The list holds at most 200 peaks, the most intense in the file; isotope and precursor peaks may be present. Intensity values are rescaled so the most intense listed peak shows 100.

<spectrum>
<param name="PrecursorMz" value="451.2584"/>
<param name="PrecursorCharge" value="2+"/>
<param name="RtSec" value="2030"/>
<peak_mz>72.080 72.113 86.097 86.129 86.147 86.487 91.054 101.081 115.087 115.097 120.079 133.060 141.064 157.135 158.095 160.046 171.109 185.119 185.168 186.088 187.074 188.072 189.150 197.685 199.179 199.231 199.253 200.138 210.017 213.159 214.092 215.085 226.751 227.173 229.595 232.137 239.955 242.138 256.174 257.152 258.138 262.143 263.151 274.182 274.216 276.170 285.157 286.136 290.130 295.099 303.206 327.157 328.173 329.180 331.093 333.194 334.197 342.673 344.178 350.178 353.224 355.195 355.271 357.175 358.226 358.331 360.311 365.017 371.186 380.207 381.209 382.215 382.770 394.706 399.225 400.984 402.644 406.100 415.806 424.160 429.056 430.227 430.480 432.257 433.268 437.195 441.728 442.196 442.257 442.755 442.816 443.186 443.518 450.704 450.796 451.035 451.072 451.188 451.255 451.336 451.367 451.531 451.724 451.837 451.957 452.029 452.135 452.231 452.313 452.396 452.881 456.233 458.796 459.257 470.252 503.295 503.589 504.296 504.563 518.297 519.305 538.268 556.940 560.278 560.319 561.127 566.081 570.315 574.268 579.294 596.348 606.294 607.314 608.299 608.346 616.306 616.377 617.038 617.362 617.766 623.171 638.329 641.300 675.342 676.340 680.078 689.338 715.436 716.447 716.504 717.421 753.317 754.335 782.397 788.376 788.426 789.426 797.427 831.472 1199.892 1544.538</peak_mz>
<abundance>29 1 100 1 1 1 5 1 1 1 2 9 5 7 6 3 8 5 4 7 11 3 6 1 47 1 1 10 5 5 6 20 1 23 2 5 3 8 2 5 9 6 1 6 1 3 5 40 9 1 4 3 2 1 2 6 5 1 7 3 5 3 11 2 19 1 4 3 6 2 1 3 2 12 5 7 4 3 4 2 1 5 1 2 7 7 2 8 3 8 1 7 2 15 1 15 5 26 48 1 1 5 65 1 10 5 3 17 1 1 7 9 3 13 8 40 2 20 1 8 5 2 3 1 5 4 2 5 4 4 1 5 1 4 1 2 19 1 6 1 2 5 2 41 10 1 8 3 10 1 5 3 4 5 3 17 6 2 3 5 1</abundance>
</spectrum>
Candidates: {"ADVIAVASR": "probable, 95%"}
Modifications: none | Molecular formula: C38H68N12O13 | Monoisotopic mass: 900.5029 Da | Precursor error: -0.7 ppm | Share of listed intensity explained: 27% | Backbone bonds with an ion: 5 of 8 | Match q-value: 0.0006 | Source protein: NYN domain-containing protein (HFX_2420, I3R795) | Location: 100-108 | Species: Haloferax mediterranei | Observed mass: 900.502 Da | Residues the ladder does not order: A1-D2, A7-R9
Annotated peaks:
72.08: imm(V)
86.10: imm(L/I)
158.10: y1-NH3
187.07: b2
286.14: b3
329.18: internal AVAS
333.19: y3
358.23: y7²⁺
399.23: b4
432.26: y4
442.26: parent-H2O²⁺
470.25: b5
503.30: y5
504.30: y5+i
616.38: y6
715.44: y7

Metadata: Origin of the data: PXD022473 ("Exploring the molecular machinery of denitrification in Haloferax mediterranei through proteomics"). The analysed material came from Haloferax mediterranei ATCC 33500. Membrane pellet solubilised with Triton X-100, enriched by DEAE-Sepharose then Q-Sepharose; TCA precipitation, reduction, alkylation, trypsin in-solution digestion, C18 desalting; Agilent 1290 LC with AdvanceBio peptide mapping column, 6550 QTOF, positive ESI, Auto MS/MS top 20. The sample: strain: R-4 (ATCC 33500); material: membrane fraction (detergent micelles); genotype: wild type; treatment: anaerobic with 50 mM nitrate (denitrifying); time: 6 days anaerobic incubation; medium: 20% salt water with 0.5% yeast extract; extract: Triton X-100 solubilised membrane proteins; method: reversed-phase peptide LC, positive ESI QTOF, Auto MS/MS. The protein sample was treated with trypsin for digestion. The technique used to fragment the peptides was CID.